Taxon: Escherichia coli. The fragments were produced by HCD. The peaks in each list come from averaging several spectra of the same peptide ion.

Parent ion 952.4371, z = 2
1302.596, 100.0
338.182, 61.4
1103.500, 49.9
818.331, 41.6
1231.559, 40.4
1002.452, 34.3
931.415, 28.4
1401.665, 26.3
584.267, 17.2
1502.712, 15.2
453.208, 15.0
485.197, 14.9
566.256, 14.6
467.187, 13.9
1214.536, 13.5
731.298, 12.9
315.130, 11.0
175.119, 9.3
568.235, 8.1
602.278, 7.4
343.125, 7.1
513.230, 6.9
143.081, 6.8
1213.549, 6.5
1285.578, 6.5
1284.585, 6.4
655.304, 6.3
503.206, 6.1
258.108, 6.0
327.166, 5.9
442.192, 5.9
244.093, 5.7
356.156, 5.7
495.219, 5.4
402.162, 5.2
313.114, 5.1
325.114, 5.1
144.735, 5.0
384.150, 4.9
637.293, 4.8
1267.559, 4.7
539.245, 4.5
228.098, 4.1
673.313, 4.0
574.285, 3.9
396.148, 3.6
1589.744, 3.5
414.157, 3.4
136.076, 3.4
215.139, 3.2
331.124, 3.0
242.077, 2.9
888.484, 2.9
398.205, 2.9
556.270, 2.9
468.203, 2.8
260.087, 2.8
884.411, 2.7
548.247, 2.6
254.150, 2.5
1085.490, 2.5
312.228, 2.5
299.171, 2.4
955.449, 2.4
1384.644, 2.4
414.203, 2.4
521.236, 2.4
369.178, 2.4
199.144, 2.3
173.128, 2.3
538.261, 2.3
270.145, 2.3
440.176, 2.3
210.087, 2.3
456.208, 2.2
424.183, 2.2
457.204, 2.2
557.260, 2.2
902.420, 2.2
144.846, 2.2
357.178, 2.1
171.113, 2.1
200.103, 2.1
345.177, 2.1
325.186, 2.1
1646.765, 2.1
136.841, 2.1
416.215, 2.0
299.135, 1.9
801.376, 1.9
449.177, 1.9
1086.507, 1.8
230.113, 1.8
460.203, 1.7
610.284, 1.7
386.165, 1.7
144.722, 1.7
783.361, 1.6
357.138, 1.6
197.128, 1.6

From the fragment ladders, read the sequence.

For the precursor at m/z 952.4371 in charge state 2+, the neutral mass is 1902.860 Da.

y ladder from the C-terminus, baseline water + proton = 19.018:
y1 175.119: +156.101 = R
y2 338.182: +163.063 = Y
y3 453.208: +115.026 = D
y4 568.235: +115.027 = D
y5 731.298: +163.063 = Y
y6 818.331: +87.033 = S
y7 931.415: +113.084 = L/I
y8 1002.452: +71.037 = A
y9 1103.500: +101.048 = T
y10 1231.559: +128.059 = Q
y11 1302.596: +71.037 = A
y12 1401.665: +99.069 = V
y13 1502.712: +101.047 = T
y14 1589.744: +87.032 = S
y15 1646.765: +57.021 = G
Last y -> MH+ (whole peptide): 257.10 = maybe A + W, or E + Q; order not shown

b series, N-terminal end first, starting from the mass of a proton (1.007):
b2 143.081: +142.074 = possibly A + A
b3 258.108: +115.027 = D
b4 315.130: +57.022 = G
b5 402.162: +87.032 = S
b6 503.206: +101.044 = T
b7 602.278: +99.072 = V
b8 673.313: +71.035 = A
b9 801.376: +128.063 = Q
b10 902.420: +101.044 = T

So far the sequence reads [gap 142.074]DGSTVAQTALSYDDYR, with masses in place of the unread parts. L = Leu or Ile.

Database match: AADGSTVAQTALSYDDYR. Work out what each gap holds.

- AA: calculated 142.074, observed 142.074
Whole peptide: calculated 1902.860 Da, measured 1902.860.

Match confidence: 99%
Fragment annotation: 175.119 -> y1 | 338.182 -> y2 | 453.208 -> y3 | 568.235 -> y4 | 731.298 -> y5 | 818.331 -> y6 | 931.415 -> y7 | 1002.452 -> y8 | 1103.500 -> y9 | 1231.559 -> y10 | 1302.596 -> y11 | 1401.665 -> y12 | 1502.712 -> y13 | 1589.744 -> y14 | 1646.765 -> y15 | 143.081 -> b2 | 258.108 -> b3 | 315.130 -> b4 | 402.162 -> b5 | 503.206 -> b6 | 602.278 -> b7 | 673.313 -> b8 | 801.376 -> b9 | 902.420 -> b10 | 1085.490 -> y9-H2O | 1213.549 -> y10-H2O | 1214.536 -> y10-NH3 | 1284.585 -> y11-H2O | 1285.578 -> y11-NH3 | 1384.644 -> y12-NH3 | 384.150 -> b5-H2O | 485.197 -> b6-H2O | 584.267 -> b7-H2O | 655.304 -> b8-H2O | 783.361 -> b9-H2O | 884.411 -> b10-H2O | 955.449 -> b11-H2O | 230.113 -> a3 | 574.285 -> a7 | 171.113 -> int VA | 200.103 -> int AQ | 242.077 -> int DGS-H2O | 244.093 -> int ADG | 260.087 -> int DGS | 299.171 -> int VAQ | 331.124 -> int ADGS | 345.177 -> int GSTV | 136.076 -> immonium Y | 1086.507 -> y9-H2O isotope